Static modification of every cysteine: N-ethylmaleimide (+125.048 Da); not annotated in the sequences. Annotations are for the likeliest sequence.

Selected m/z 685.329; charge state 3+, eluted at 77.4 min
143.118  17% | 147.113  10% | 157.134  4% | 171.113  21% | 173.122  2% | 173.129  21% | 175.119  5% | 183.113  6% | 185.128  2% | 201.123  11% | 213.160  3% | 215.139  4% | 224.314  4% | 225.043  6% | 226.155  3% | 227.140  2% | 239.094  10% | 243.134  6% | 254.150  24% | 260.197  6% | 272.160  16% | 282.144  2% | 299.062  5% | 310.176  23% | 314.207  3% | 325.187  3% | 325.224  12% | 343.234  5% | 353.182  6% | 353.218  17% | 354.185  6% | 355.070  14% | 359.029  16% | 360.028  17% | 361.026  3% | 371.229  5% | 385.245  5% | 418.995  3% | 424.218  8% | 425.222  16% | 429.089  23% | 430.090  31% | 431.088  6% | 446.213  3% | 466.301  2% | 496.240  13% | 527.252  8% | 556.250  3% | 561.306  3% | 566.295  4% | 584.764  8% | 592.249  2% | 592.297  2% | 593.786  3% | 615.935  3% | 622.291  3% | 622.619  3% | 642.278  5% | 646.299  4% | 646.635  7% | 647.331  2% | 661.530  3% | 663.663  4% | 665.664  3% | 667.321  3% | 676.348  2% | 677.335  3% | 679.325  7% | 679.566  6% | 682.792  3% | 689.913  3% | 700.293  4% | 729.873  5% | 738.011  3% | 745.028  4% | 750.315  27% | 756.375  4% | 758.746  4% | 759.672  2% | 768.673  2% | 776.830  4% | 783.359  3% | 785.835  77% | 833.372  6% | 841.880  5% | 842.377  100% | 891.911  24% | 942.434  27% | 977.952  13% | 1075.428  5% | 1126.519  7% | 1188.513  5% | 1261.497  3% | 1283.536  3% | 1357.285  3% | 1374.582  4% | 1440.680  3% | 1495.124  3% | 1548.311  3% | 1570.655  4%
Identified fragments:
842.377: y15^2
785.835: y14^2
942.434: y17^2
750.315: y13^2
254.150: b3-H2O
891.911: y16^2
310.176: y2
171.113: b2
173.129: internal TV-CO
353.218: b4-H2O
143.118: a2
272.160: b3
496.240: y4
977.952: y18^2
201.123: internal TV
147.113: y1
584.764: y10^2
527.252: y9^2
679.325: prec-H2O^3
833.372: y15-H2O^2
183.113: internal TV-H2O
385.245: internal ATVI
371.229: b4
642.278: y11^2
343.234: a4
776.830: y14-H2O^2
1570.655: y14
157.134: internal IA-CO
213.160: internal VI
783.359: y7
314.207: internal TVI
185.128: internal IA
466.301: b5-H2O
Peptide matches: {"VATVIATDDDNRTADGQ(deam)YK": "95%"}
Mods: deamidation on Q17
Monoisotopic mass: 2052.9600 Da
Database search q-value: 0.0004
Order not fixed by the main ion series: T7-D8, N11-R12, T13-D15, G16-Q17

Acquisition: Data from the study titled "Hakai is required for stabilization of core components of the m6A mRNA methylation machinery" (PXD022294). The sample analysed here came from Drosophila melanogaster. The sample: strain: S2R+; material: cells; genotype: control knockdown (lacZ dsRNA). The protein sample was treated with trypsin for digestion. Acquired on Q Exactive Plus with HCD.